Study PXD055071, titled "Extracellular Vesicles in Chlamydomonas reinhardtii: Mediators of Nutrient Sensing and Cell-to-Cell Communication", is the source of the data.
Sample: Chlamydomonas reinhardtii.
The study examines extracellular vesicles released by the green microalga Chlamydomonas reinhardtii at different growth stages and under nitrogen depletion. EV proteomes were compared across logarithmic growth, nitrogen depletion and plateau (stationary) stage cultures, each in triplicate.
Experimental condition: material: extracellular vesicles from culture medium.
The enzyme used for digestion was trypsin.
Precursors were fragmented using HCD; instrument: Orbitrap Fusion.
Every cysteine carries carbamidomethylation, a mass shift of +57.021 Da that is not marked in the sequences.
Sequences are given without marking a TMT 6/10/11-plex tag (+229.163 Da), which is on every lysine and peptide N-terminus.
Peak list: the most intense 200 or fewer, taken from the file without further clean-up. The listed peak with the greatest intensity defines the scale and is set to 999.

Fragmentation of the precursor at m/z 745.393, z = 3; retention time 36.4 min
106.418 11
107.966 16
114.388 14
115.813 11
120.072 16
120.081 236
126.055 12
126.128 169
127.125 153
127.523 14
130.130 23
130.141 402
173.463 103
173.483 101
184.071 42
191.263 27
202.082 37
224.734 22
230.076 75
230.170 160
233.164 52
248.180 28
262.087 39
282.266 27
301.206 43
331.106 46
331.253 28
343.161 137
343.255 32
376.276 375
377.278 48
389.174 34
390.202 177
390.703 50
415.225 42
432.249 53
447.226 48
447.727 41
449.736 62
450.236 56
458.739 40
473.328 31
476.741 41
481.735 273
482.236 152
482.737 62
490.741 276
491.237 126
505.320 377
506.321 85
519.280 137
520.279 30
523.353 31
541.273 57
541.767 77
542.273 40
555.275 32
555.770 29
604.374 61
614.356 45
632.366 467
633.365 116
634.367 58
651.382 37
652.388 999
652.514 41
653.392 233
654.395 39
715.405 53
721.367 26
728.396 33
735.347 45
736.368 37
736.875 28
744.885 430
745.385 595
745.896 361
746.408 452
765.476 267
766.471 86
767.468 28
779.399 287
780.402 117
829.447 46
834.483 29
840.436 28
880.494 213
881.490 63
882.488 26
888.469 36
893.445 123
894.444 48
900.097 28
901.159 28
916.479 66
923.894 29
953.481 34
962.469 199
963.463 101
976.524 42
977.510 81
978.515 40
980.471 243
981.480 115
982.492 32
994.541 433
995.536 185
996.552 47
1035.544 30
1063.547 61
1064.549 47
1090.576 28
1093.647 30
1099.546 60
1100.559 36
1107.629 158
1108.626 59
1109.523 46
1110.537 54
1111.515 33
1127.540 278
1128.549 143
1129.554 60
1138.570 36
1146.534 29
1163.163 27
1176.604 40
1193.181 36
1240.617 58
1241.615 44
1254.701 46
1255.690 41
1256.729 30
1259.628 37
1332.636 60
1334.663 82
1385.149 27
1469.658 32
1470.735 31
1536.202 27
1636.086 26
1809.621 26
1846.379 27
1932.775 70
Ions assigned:
m/z 120.08: imm(F)
m/z 126.13: reporter ion
m/z 127.13: reporter ion
m/z 130.13: reporter ion
m/z 130.14: reporter ion
m/z 184.07: int NS-H2O
m/z 202.08: int NS
m/z 230.08: int ND
m/z 230.17: tag ion
m/z 262.09: int M[+15.9949]N
m/z 301.21: b(1)
m/z 343.16: int IND
m/z 376.28: y(1)
m/z 377.28: y(1) iso1
m/z 390.20: int IFE
m/z 432.25: b(2)
m/z 505.32: y(2)
m/z 506.32: y(2) iso1
m/z 519.28: b(3)
m/z 520.28: b(3) iso1
m/z 604.37: a(4)
m/z 614.36: b(4)-H2O
m/z 632.37: b(4)
m/z 633.37: b(4) iso1
m/z 634.37: b(4) iso2
m/z 652.39: y(3)
m/z 653.39: y(3) iso1
m/z 654.40: y(3) iso2
m/z 715.41: b(5)-CH4SO
m/z 728.40: y(10)^2
m/z 765.48: y(4)
m/z 779.40: b(5)
m/z 780.40: b(5) iso1
m/z 829.45: b(6)-CH4SO
m/z 880.49: y(5)
m/z 881.49: y(5) iso1
m/z 882.49: y(5) iso2
m/z 893.45: b(6)
m/z 894.44: b(6) iso1
m/z 916.48: b(7)-CH4SO
m/z 962.47: b(7)-H2O
m/z 976.52: y(6)-H2O
m/z 977.51: y(6)-NH3
m/z 978.52: y(6)-NH3 iso1
m/z 980.47: b(7)
m/z 981.48: b(7) iso1
m/z 982.49: b(7) iso2
m/z 994.54: y(6)
m/z 995.54: y(6) iso1
m/z 1063.55: b(8)-CH4SO
m/z 1064.55: b(8)-CH4SO iso1
m/z 1099.55: a(8)
m/z 1107.63: y(7)
m/z 1108.63: y(7) iso1
m/z 1109.52: b(8)-H2O
m/z 1127.54: b(8)
m/z 1128.55: b(8) iso1
m/z 1129.55: b(8) iso2
m/z 1240.62: b(9)
m/z 1241.62: b(9) iso1
m/z 1254.70: y(8)
First choice: AMSIM[+15.9949]NSFINDIFEK (99%)
Modifications: oxidation on M5; Chemical formula: C94[13C]8H162N20[15N]2O29S2; Calculated monoisotopic mass: 2233.1529 Da; Explained intensity: 61%; Cleavages seen: 14 of 14; Precursor neutral mass: 2233.157 Da; Order taken from the database: none